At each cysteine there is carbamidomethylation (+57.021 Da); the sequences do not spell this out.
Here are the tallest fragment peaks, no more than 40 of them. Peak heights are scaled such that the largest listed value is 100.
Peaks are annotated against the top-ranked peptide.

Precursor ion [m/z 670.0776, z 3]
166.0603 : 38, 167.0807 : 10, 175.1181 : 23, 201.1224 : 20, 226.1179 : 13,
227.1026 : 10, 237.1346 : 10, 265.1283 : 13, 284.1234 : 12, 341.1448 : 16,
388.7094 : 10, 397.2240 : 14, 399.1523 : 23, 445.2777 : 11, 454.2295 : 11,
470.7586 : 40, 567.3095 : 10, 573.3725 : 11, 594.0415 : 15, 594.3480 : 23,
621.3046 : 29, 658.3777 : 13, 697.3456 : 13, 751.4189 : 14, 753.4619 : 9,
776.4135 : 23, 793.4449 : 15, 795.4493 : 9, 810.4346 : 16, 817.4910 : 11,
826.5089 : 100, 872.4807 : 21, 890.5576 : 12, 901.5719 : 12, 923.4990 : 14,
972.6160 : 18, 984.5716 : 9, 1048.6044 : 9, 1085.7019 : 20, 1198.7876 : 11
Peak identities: 445.2777 -> y5, 573.3725 -> y6, 901.5719 -> y9, 972.6160 -> y10, 1085.7019 -> y11, 1198.7876 -> y12, 826.5089 -> y16^2+, 890.5576 -> y17^2+, 594.0415 -> y17^3+, 697.3456 -> b6, 810.4346 -> b7, 201.1224 -> a2, 341.1448 -> int(PEN), 454.2295 -> int(PENL), 567.3095 -> int(PENLL)
Rank 1: DLKPENLLLASKLKGAAVK
P(correct): 0.99
Mods: none; Calculated mass: 2007.2092 Da; From protein: Calcium/calmodulin-dependent protein kinase type II subunit alpha (Camk2a, P11798); Protein positions: 135-153; Taxon: Mus musculus; Measured neutral mass: 2007.211 Da

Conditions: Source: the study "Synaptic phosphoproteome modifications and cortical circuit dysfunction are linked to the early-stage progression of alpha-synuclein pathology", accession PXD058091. The sample was sourced from Mus musculus. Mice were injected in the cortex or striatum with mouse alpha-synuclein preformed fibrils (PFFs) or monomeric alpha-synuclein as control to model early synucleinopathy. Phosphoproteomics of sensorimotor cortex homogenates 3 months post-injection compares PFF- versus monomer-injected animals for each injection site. Sample details: strain: C57; material: sensorimotor cortex homogenate; treatment: alpha-synuclein preformed fibrils; time: 3 months post-injection; extract: phosphopeptide enrichment (PolyMAC). Protease for the digest: trypsin. The mass spectrometer used was Orbitrap Fusion Lumos, with HCD as the fragmentation method.